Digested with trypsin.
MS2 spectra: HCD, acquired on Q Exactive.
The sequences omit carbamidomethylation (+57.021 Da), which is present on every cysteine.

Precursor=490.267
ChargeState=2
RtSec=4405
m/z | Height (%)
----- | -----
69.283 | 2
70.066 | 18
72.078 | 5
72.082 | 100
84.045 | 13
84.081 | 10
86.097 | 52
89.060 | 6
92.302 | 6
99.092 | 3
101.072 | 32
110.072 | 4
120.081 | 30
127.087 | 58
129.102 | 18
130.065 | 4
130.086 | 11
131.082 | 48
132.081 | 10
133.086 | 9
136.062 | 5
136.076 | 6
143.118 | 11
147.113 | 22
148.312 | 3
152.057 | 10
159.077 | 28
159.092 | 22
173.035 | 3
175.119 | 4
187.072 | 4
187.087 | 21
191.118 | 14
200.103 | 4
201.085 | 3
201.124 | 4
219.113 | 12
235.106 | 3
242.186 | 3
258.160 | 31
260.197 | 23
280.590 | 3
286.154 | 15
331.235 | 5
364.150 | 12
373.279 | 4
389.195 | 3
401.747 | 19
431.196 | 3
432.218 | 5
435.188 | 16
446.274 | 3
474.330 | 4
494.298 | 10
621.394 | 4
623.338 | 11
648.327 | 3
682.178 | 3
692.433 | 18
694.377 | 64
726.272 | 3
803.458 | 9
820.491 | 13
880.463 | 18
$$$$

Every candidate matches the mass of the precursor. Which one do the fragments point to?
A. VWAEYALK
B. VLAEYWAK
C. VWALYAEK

A, peptide VWAEYALK. b and y ions matched: 8 for A, 2 for B and 5 for C.

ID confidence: 99%
Peak identities:
| m/z | ion |
|---|---|
| 147.11 | y1+ |
| 260.20 | y2+ |
| 331.24 | y3+ |
| 494.30 | y4+ |
| 623.34 | y5+ |
| 694.38 | y6+ |
| 880.46 | y7+ |
| 286.15 | b2+ |
| 129.10 | y1-H2O+ |
| 130.09 | y1-NH3+ |
| 242.19 | y2-H2O+ |
| 432.22 | y7-NH3++ |
| 258.16 | a2+ |
| 201.09 | internal AE |
| 235.11 | internal YA |
| 364.15 | internal AEY |
| 435.19 | internal AEYA |
| 72.08 | Imm-V |
| 84.05 | Imm-E-H2O |
| 84.08 | Imm-K-NH3 |
| 86.10 | Imm-L/I |
| 136.08 | Imm-Y |
| 159.09 | Imm-W |